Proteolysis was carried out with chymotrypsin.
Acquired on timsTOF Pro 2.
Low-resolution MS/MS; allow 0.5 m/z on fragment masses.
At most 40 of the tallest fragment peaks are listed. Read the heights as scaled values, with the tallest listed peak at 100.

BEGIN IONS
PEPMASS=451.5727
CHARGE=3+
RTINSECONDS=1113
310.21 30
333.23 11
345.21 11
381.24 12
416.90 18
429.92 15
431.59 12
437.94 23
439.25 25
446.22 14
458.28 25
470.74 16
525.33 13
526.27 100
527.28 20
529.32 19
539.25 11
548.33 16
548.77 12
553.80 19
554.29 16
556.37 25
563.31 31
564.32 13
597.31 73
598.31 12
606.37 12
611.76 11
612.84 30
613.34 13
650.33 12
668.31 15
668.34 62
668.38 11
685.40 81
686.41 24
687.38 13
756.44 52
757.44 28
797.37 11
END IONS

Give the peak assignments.
310.21 = y2 +KY; 439.25 = y3 +E; 526.27 = y4 +S; 597.31 = y5 +A; 668.34 = y6 +A; 797.37 = y7 +E; 563.31 = y10 2+ +KSL; 556.37 = b5; 685.40 = b6 +E; 756.44 = b7 +A; 527.28 = y4 iso1; 598.31 = y5 iso1; 686.41 = b6 iso1; 757.44 = b7 iso1

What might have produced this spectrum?
NLKSLEAASEKY (99%)

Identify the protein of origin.
Tropomyosin alpha-4 chain (TPM4, P67936), residues 167 to 178.

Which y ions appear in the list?
y2, y3, y4, y5, y6, y7 and y10.

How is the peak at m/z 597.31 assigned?
Peak m/z 597.31 -> y5: the last 5 residues (ASEKY), charge 1+.